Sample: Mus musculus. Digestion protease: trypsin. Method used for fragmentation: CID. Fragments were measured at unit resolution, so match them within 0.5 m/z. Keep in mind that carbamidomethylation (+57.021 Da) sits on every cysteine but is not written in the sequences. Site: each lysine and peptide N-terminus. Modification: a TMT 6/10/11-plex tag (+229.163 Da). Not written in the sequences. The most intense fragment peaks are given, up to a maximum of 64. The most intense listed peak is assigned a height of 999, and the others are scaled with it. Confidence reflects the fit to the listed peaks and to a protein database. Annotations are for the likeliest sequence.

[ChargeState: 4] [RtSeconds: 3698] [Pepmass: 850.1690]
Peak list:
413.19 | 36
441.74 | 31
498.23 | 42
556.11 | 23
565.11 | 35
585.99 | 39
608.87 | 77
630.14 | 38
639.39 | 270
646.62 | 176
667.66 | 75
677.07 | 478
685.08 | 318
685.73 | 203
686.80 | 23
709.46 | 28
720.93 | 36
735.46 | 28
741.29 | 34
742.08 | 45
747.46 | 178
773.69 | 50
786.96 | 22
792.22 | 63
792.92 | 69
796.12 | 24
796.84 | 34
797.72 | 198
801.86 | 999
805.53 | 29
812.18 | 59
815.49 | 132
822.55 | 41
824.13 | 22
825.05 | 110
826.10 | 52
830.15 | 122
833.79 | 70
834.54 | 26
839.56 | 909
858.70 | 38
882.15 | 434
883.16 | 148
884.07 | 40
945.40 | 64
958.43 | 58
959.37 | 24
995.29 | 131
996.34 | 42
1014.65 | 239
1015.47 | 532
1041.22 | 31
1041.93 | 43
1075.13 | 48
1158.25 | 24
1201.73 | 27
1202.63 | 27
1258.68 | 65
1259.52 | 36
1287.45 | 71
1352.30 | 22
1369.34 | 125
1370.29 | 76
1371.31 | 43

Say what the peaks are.
y4 565.11
b12+++ 639.39
b13+++ or b8++ 677.07
y11++ 685.08
b15+++ 747.46
b16+++ 801.86
y6 825.05
y6 M+1 826.10
b17+++ 839.56
y7 882.15
y7 M+1 883.16
b12++ 958.43
y8 995.29
b13++ 1015.47
y9 1158.25
b17++ 1258.68
y11 1369.34
y11 M+1 1370.29

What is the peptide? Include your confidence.
KPNTPHGYICECLPNYLGPYCETR
Confidence: very strong